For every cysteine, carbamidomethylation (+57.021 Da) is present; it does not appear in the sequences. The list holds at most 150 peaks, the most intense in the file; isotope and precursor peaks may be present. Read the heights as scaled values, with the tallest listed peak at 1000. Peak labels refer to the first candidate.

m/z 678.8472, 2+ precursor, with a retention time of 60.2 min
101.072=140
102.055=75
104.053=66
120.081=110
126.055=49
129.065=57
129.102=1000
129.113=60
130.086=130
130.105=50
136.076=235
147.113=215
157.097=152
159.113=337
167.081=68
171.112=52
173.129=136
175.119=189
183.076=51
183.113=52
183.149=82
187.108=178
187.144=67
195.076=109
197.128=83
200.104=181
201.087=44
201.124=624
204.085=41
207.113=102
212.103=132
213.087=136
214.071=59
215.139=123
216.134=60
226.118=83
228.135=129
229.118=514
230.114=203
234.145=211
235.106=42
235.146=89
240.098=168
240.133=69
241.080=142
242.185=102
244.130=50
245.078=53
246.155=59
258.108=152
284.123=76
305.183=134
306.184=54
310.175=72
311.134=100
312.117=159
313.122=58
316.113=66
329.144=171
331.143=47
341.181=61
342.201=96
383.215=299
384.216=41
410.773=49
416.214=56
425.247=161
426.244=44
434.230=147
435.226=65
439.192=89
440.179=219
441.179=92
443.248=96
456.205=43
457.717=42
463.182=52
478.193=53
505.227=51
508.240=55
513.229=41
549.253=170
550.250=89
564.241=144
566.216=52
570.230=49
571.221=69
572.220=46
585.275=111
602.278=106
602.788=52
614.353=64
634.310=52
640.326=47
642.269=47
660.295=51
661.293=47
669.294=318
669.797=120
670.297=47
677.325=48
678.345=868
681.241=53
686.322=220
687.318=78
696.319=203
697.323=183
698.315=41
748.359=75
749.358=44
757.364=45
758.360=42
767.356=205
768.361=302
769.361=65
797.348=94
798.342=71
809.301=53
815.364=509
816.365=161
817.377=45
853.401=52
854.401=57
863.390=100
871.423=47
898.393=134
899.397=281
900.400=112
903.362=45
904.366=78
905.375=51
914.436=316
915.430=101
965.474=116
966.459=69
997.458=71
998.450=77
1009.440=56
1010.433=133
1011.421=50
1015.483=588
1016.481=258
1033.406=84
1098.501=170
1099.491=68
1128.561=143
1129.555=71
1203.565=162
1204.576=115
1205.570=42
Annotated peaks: y1 = 175.12 | y2 = 246.16 | y3 = 383.22 | y5 = 585.28 | y6 = 686.32 | y7 = 815.36 | y8 = 914.44 | y8++ = 457.72 | y9 = 1015.48 | y9++ = 508.24 | y10 = 1128.56 | b2 = 229.12 | b3 = 342.20 | b4 = 443.25 | y6-NH3 = 669.29 | y7-H2O = 797.35 | y9-H2O = 997.46 | y9-NH3 = 998.45 | a2 = 201.12 | Imm-E = 102.06 | Imm-R = 129.11 | y3 M+1 = 384.22 | y6-NH3 M+1 = 670.30 | y7 M+1 = 816.37 | y9 M+1 = 1016.48 | y10 M+1 = 1129.56
Top hit: DIITVETSDHAR
Reliability: strong
Modifications: none
Mass error: +8.6 ppm
Explained intensity: 27%
Bonds covered: 9 of 11
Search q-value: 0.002
Observed mass: 1355.680 Da

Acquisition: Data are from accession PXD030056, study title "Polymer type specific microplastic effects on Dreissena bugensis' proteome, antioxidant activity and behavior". The sample material stems from Dreissena rostriformis bugensis. Recorded for this sample: material: digestive gland. Protein digestion was performed with trypsin. The data come from Q Exactive HF-X.